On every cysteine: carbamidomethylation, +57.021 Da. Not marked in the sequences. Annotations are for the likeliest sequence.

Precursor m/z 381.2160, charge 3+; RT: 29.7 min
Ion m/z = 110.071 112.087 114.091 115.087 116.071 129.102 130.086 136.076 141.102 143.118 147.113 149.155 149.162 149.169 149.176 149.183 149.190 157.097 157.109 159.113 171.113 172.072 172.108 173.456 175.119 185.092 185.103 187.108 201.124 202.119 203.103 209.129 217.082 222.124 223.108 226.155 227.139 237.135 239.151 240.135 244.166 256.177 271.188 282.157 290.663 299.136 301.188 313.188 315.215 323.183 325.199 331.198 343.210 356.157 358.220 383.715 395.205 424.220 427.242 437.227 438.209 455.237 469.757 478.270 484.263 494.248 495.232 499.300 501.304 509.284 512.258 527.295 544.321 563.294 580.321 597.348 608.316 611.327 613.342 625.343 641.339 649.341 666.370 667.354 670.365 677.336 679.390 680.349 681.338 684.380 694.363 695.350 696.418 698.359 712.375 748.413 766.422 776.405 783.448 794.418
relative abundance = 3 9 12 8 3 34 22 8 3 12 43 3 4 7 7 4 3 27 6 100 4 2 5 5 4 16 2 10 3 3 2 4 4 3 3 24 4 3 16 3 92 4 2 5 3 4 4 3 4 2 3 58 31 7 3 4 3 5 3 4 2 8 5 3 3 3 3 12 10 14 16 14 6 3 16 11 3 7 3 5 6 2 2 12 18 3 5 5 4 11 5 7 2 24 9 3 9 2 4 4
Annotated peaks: a2 (159.11) | y2 (244.17) | y3 (331.20) | y1 (147.11) | y1-H2O (129.10) | b3 (343.21) | y3-H2O²⁺ (157.10) | y2-H2O (226.16) | b7 (698.36) | y1-NH3 (130.09) | a7 (670.37) | int PS (185.09) | b5-H2O (509.28) | b5 (527.30) | a5 (499.30) | int GI-CO (143.12) | y5 (501.30) | b2 (187.11) | R-NH3 immonium (112.09) | int RPSN (455.24) | int PSNG (356.16) | b6 (641.34) | b7-H2O (680.35) | b3²⁺ (172.11) | y9-NH3²⁺ (469.76) | a3 (315.22) | int GI (171.11) | int VR (256.18) | b8-NH3 (794.42) | int PSN (299.14) | b7-NH3 (681.34) | y2-NH3 (227.14) | b3-H2O (325.20) | y3-H2O (313.19) | y9²⁺ (478.27) | a6 (613.34) | int IS (201.12) | int NG (172.07)
ID: SVRPSNGISPK
How sure: 0.99
Mods: none; Formula: C48H84N16O16; Precursor mass error: +0.9 ppm; Share of listed intensity explained: 67%; Backbone bonds with an ion: 8 of 10

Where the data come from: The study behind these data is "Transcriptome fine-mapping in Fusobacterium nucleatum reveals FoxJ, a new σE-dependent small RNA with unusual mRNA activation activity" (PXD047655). The biological source of the sample is Fusobacterium nucleatum subsp. nucleatum ATCC 23726. Recorded for this sample: strain: ATCC 23726; material: cells; genome: NZ_CP028109.1. The enzyme used for digestion was trypsin. Instrument used: Orbitrap Fusion. Fragmentation used: HCD.